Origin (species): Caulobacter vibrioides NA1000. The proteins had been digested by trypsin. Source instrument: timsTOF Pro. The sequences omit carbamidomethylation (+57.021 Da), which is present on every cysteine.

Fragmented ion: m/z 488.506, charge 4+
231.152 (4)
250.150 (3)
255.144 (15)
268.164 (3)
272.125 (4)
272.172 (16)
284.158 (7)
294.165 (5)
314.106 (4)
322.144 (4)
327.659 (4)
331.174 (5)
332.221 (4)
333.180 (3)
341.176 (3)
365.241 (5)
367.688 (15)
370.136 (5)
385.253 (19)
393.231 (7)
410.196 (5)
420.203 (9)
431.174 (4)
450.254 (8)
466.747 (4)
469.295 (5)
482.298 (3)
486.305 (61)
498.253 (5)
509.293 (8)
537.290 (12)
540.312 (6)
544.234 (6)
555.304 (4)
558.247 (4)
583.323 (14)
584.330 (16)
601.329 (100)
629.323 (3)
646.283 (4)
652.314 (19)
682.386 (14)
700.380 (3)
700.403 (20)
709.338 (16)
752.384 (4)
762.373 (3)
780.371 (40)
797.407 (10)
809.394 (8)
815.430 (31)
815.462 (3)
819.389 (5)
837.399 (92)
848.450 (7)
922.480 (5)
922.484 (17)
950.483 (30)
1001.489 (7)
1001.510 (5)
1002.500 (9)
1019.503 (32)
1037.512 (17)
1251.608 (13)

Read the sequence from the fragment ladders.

Since the precursor at m/z 488.506 has charge 4+, its neutral mass is 1949.995 Da.

y ions: C-terminus first, starting mass water plus a proton (19.018):
y2 272.172: +253.154 = a gap that fits P + R (order open)
y3 385.253: +113.081 = L/I
y4 486.305: +101.052 = T
y5 601.329: +115.024 = D
y6 700.403: +99.074 = V
y7 815.430: +115.027 = D
Subtract the last y ion from the whole peptide (MH+): 1135.57 = an unassigned stretch

In the b series, reading runs from the N-terminus and begins at a proton (1.007):
b2 294.165: +293.158 = a gap that fits H + R (order open)
b3 393.231: +99.066 = V
b4 450.254: +57.023 = G
b5 537.290: +87.036 = S
b6 652.314: +115.024 = perhaps D
b7 709.338: +57.024 = G
b8 780.371: +71.033 = A
b9 837.399: +57.028 = G
b10 950.483: +113.084 = L/I
b11 1037.512: +87.029 = S
b13 1251.608: +214.096 = a gap that fits D + V (order open)

Between the cleavages of b 1037.512 and y 815.430, by the precursor mass: 99.07 = V

What the steps support is (293.158 Da)VGS(115.024 Da)GAGLSVDVDTL(253.154 Da); they leave the rest open. Any L could be I.

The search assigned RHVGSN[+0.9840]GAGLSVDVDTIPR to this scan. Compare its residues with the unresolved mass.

293.158 Da is RH, whose residues add up to 293.160.
115.024 Da is N[+0.9840], whose residues add up to 115.027.
253.154 Da is PR, whose residues add up to 253.154.
The whole peptide comes to 1949.992 Da, against 1949.995 measured.

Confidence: secure, 99%
Peak annotations:
- y2 +PR, 272.17
- y3 +I, 385.25
- y4 +T, 486.31
- y5 +D, 601.33
- y6 +V, 700.40
- y7 +D, 815.43
- y9 +SV, 1001.51
- b2 +RH, 294.17
- b3 +V, 393.23
- b4 +G, 450.25
- b5 +S, 537.29
- b6 +N[+0.9840], 652.31
- b7 +G, 709.34
- b8 +A, 780.37
- b9 +G, 837.40
- b10 +L, 950.48
- b11 +S, 1037.51
- b13 +VD, 1251.61
- y2-NH3, 255.14
- y5-H2O, 583.32
- y6-H2O, 682.39
- y7-H2O, 797.41
- b8-H2O, 762.37
- b9-H2O, 819.39
- b9-H2O 2+, 410.20
- b10-H2O 2+, 466.75
- b11-H2O, 1019.50
- a3, 365.24
- a5, 509.29
- a8, 752.38
- a10, 922.48
- int DVDT, 431.17